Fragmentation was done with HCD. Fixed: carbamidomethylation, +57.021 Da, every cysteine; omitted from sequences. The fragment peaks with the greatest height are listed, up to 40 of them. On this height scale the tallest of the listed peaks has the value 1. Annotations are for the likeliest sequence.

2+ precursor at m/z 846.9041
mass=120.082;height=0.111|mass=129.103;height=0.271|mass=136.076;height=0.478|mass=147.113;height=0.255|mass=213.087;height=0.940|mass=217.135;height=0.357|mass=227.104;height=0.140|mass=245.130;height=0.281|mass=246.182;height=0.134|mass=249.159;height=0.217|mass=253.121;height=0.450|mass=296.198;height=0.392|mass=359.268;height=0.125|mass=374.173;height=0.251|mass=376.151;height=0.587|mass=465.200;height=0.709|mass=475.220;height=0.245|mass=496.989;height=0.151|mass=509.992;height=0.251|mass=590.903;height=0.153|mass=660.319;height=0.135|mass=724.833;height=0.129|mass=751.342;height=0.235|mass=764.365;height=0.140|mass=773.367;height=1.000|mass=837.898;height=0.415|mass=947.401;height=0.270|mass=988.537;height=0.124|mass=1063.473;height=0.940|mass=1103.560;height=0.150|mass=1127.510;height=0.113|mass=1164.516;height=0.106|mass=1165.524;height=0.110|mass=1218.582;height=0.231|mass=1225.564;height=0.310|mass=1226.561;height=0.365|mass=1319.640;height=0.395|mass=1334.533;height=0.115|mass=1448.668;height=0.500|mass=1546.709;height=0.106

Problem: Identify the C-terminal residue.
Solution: The residue is lysine (K).

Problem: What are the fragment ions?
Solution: y1+ = 147.113; y2+ = 246.182; y3+ = 359.268; y8+ = 988.537; y9+ = 1103.560; y10+ = 1218.582; y11+ = 1319.640; y11++ = 660.319; y12+ = 1448.668; y12++ = 724.833; y13++ = 773.367; b2+ = 245.130; b3+ = 374.173; b4+ = 475.220; b11+ = 1334.533; b13+ = 1546.709; y1-H2O+ = 129.103; y13-H2O++ = 764.365; a2+ = 217.135; prec-H2O++ = 837.898; int PE = 227.104; F immonium = 120.082

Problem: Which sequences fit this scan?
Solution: FPETDDEEENKLVK
How sure: 0.99

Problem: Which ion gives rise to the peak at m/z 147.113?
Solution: The peak at m/z 147.113 is the ion y1+, which here means the last residue (K), charge 1+.